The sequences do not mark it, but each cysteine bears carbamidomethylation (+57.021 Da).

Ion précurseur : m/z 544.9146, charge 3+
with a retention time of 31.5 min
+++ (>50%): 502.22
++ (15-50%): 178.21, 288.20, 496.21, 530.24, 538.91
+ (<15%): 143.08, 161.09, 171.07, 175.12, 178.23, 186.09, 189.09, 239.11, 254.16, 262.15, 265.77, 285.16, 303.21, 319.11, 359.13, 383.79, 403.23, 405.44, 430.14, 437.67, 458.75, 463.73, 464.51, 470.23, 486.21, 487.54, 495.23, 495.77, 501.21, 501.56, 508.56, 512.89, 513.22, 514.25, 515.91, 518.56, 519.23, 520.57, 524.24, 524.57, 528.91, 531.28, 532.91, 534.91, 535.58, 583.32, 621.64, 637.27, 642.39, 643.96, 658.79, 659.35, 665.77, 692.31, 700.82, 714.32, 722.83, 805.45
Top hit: no peptide assigned

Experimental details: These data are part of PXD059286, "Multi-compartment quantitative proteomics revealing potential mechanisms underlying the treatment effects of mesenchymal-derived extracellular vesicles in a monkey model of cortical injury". Organism: Macaca mulatta. The sample: material: depleted plasma; health: cortical injury of primary motor cortex; time: 14 days after injury (before second infusion). The protein sample was treated with trypsin for digestion. The spectra come from Orbitrap Fusion Lumos, and fragmentation was by HCD.